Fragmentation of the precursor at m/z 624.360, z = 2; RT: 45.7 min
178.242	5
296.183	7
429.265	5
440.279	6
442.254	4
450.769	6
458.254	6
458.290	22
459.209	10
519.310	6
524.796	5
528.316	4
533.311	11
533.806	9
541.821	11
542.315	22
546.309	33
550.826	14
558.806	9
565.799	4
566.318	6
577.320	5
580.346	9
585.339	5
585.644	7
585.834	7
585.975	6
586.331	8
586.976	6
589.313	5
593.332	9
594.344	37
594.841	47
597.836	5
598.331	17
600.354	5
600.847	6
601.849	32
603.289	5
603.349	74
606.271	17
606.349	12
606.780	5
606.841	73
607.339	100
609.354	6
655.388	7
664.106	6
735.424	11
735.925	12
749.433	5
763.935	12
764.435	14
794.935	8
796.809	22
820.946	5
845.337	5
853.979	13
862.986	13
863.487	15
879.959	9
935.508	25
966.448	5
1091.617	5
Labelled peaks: 593.332 y6, 749.433 y7, 935.508 y8, 1091.617 y9, 546.309 y9²⁺, 655.388 b4, 541.821 b9²⁺, 296.183 b2-NH3, 533.311 b9-NH3²⁺
Top candidate: RRWRGLGSLF [fairly confident, 90%]
Modified residues: none
Elemental formula: C57H90N20O12
Monoisotopic mass: 1246.7047 Da
Explained intensity: 12%
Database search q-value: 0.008
Measured neutral mass: 1246.705 Da
Order taken from the database: G5-L9

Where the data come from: Source organism: Homo sapiens. Sample details: material: CD34-enriched hematopoietic progenitor cells from mobilized blood; clinical group: benign (no hematological malignancy); extract: HLA class I peptides (W6/32 immunoaffinity); method: nano-LC-MS/MS, Orbitrap Fusion Lumos, CID, positive. No protease digestion was performed before the peptides were measured. Fragmentation used: CID.